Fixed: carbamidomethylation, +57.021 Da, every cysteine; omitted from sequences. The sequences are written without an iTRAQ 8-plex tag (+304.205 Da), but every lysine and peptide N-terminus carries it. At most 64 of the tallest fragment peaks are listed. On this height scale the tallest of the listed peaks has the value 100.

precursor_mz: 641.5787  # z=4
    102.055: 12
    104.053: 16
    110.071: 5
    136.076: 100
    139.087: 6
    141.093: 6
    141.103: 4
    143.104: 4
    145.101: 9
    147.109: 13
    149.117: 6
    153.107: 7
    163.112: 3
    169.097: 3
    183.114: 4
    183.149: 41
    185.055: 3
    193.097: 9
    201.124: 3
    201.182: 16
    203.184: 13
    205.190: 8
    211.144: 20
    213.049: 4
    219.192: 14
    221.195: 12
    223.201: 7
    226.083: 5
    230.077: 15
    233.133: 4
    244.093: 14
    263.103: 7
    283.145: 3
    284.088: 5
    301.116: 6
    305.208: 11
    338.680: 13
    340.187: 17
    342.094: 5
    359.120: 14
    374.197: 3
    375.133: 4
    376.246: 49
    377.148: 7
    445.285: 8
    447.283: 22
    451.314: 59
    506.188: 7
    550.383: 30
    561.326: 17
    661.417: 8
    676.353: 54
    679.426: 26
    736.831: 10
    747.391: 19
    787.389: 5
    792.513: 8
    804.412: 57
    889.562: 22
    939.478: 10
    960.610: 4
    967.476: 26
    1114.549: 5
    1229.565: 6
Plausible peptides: {"AANDAGYFDNEMAPIEVK": "high, 99%"}
Modifications: only the fixed ones
Precursor mass error: -1.1 ppm
Matched intensity: 76%
Cleavages seen: 15 of 17
Order not fixed by the main ion series: N10-M12
Peak identities:
    102.055: 12 <immonium E>
    104.053: 16 <immonium M>
    110.071: 5 <?>
    136.076: 100 <immonium Y>
    139.087: 6 <?>
    141.093: 6 <?>
    141.103: 4 <int. AP-CO>
    143.104: 4 <?>
    145.101: 9 <?>
    147.109: 13 <?>
    149.117: 6 <?>
    153.107: 7 <?>
    163.112: 3 <?>
    169.097: 3 <int. AP>
    183.114: 4 <?>
    183.149: 41 <int. PI-CO>
    185.055: 3 <?>
    193.097: 9 <?>
    201.124: 3 <?>
    201.182: 16 <?>
    203.184: 13 <?>
    205.190: 8 <?>
    211.144: 20 <int. PI>
    213.049: 4 <?>
    219.192: 14 <?>
    221.195: 12 <?>
    223.201: 7 <?>
    226.083: 5 <int. NE-H2O>
    230.077: 15 <int. ND>
    233.133: 4 <?>
    244.093: 14 <int. NE>
    263.103: 7 <int. FD>
    283.145: 3 <?>
    284.088: 5 <?>
    301.116: 6 <?>
    305.208: 11 <?>
    338.680: 13 <?>
    340.187: 17 <int. PIE>
    342.094: 5 <?>
    359.120: 14 <int. DNE>
    374.197: 3 <?>
    375.133: 4 <int. NEM>
    376.246: 49 <b1>
    377.148: 7 <?>
    445.285: 8 <y5++>
    447.283: 22 <b2>
    451.314: 59 <y1>
    506.188: 7 <int. FDNE>
    550.383: 30 <y2>
    561.326: 17 <b3>
    661.417: 8 <y3-H2O>
    676.353: 54 <b4>
    679.426: 26 <y3>
    736.831: 10 <?>
    747.391: 19 <b5>
    787.389: 5 <b6-NH3>
    792.513: 8 <y4>
    804.412: 57 <b6>
    889.562: 22 <y5>
    939.478: 10 <a7>
    960.610: 4 <y6>
    967.476: 26 <b7>
    1114.549: 5 <b8>
    1229.565: 6 <b9>

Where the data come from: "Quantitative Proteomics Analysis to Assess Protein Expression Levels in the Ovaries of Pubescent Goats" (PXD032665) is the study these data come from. Sample organism: Capra hircus. Recorded for this sample: strain: Anhui white goat; material: ovary; itraq mix: prepubertal and pubertal ovaries. Proteins were subjected to digestion with trypsin. Spectra from Q Exactive HF.